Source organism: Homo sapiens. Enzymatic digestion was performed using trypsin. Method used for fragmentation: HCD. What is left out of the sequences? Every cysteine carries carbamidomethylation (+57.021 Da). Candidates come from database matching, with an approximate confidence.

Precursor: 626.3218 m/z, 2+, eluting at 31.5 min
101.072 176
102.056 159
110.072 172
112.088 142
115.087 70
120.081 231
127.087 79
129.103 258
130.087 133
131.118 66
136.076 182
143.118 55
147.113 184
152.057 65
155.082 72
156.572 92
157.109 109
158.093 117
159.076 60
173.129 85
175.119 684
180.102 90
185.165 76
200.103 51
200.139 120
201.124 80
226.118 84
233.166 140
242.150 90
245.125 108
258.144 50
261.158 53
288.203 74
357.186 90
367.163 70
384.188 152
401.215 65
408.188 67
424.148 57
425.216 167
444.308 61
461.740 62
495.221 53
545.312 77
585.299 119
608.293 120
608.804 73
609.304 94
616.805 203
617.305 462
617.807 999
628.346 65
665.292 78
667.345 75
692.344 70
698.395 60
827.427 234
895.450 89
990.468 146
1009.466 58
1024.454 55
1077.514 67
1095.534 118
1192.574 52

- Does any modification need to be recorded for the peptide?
  No reportable modification.

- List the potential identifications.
  RAEVELEYSR
Confidence in the match: 99%

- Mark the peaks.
  imm E (102.056), imm R-17 (112.088), imm Y (136.076), y1-18 (157.109), y1-17 (158.093), y1 (175.119), y2-17 (245.125), b3 (357.186), y3-17 (408.188), y3 (425.216), b5 (585.299), parent-18^2 (617.305), parent-17^2 (617.807), y5 (667.345), b6 (698.395), b7 (827.427), y7 (895.450), b9 (1077.514), y9 (1095.534)

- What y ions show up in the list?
  y1, y3, y5, y7 and y9.

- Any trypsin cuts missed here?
  1 left uncut: after R1.